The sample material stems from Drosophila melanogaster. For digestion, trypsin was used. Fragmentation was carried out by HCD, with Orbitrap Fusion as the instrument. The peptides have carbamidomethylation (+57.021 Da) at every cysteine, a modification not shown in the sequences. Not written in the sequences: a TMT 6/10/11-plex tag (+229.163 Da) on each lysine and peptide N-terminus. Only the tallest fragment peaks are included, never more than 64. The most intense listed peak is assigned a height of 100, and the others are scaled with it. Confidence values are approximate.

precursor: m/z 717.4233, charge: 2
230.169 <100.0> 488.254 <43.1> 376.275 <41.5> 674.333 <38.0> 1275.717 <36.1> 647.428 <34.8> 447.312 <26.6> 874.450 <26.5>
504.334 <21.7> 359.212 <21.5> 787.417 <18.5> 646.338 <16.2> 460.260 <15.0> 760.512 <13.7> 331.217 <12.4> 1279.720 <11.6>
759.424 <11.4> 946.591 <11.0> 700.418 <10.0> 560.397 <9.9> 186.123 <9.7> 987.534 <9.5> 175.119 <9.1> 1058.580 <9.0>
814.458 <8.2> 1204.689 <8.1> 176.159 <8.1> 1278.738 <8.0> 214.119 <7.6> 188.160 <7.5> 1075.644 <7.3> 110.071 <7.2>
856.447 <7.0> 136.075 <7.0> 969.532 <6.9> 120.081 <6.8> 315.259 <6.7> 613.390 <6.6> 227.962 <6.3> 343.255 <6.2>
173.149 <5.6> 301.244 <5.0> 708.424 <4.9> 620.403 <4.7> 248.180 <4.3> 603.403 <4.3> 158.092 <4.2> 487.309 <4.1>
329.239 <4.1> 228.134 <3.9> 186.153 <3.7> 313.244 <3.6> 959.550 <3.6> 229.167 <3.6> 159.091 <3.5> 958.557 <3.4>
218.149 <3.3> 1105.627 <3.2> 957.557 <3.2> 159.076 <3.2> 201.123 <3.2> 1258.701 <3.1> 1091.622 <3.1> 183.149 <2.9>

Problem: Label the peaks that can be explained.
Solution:
376.275,y1
447.312,y2
560.397,y3
647.428,y4
760.512,y5
946.591,y6
359.212,b1
488.254,b2
674.333,b3
787.417,b4
874.450,b5
987.534,b6
856.447,b5-H2O
969.532,b6-H2O
331.217,a1
460.260,a2
646.338,a3
759.424,a4
708.424,precursor-H2O^2+
201.123,internal IS
159.091,imm. W
230.169,intact tag

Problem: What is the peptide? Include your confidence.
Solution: EEWISIAK 99%

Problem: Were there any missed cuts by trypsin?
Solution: None present.

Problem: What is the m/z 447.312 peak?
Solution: Peak at m/z 447.312, assigned y2: the last 2 residues (AK), charge 1+.

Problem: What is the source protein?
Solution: RE50074p (CG31253, Q8IGQ0), residues 38 to 45 (not unique: other genes encoding it, 1).

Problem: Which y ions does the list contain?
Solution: y1, y2, y3, y4, y5 and y6.